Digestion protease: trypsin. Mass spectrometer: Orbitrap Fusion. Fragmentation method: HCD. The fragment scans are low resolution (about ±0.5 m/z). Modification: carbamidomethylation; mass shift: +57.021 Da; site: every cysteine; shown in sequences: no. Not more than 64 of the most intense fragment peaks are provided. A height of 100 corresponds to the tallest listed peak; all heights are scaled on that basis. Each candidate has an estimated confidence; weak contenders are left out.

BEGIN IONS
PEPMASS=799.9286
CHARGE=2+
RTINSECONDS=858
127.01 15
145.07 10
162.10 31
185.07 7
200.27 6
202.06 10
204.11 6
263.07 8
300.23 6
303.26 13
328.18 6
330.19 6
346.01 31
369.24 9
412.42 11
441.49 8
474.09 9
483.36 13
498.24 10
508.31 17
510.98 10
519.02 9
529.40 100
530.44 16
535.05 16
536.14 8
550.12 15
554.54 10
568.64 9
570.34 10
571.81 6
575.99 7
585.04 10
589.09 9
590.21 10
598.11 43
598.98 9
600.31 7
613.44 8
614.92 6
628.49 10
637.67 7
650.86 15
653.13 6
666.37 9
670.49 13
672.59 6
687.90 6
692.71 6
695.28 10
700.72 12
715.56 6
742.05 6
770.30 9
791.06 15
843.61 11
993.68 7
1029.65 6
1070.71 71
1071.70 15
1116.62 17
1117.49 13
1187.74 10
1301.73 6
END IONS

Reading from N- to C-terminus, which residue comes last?
That is arginine (R).

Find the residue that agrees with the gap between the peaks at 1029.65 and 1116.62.
The match is serine (S): gap 86.97, residue mass 87.03.

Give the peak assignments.
303.26 [y3+ +AGR]; 529.40 [y5+ +PE]; 715.56 [y7+ +AD]; 843.61 [y8+ +K]; 1029.65 [y10+ +GE]; 1116.62 [y11+ +S]; 1187.74 [y12+ +A]; 650.86 [y13++ +L]; 700.72 [y14++ +V]; 200.27 [b2+ +AK]; 412.42 [b4+ +VL]; 483.36 [b5+ +A]; 570.34 [b6+ +S]; 1070.71 [b11+]; 791.06 [prec-H2O++]; 530.44 [y5+ M+1]; 1071.70 [b11+ M+1]; 1117.49 [y11+ M+1]

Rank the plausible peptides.
AKVLASGEKADPEAGR
Match confidence: 99%

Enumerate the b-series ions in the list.
b2, b4, b5, b6 and b11.

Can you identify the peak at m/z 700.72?
m/z 700.72 is assigned as y14++, that is, the last 14 residues (VLASGEKADPEAGR), charge 2+.